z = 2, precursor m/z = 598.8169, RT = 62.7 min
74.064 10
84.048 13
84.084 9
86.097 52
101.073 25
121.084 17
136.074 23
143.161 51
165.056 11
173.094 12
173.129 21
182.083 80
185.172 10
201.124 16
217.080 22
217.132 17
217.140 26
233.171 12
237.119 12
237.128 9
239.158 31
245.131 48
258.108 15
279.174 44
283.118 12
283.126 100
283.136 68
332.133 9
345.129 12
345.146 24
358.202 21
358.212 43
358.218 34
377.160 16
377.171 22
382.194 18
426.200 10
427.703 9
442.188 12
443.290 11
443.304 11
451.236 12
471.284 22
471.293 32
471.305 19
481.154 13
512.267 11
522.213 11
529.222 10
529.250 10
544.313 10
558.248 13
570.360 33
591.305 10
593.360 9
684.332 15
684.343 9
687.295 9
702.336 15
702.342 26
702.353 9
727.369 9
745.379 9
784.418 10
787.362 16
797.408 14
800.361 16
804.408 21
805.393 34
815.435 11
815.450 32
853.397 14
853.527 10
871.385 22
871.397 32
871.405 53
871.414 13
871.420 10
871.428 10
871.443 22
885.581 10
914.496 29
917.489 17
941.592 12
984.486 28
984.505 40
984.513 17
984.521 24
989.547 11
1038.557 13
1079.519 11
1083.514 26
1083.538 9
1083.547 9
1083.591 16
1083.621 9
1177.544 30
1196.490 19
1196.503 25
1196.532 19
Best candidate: SEQPFLLVTY
Estimated confidence: 99%
Runners-up: n/a
Modified residues: none | Molecular formula: C57H85N11O17 | Calculated monoisotopic mass: 1195.6125 Da | Error: +5.6 ppm | Matched intensity: 26% | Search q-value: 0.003 | From protein: Dehydrogenase/reductase SDR family member 7 (DHRS7, Q9Y394) | Protein positions: 287-296
Interpreted peaks: immonium L/I at 86.10 | immonium Y at 136.07 | y1 at 182.08 | b2 at 217.08 | y2 at 283.13 | b3 at 345.15 | int PFL at 358.21 | y3 at 382.19 | b4 at 442.19 | int PFLL at 471.29 | int PFLLV at 570.36 | b6-H2O at 684.33 | b6 at 702.34 | b7-H2O at 797.41 | b7 at 815.44 | b8 at 914.50

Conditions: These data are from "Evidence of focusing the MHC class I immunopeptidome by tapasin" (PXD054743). Taxonomy: Homo sapiens. Recorded for this sample: strain: LCL 721.220; material: B-lymphoblast cell line; genotype: HLA-B*44:05 with tapasin; extract: MHC class I immunoaffinity purified peptides, acid eluted; fraction: 1. The peptides under study were measured in the absence of a protease digestion step. Measured on TripleTOF 5600.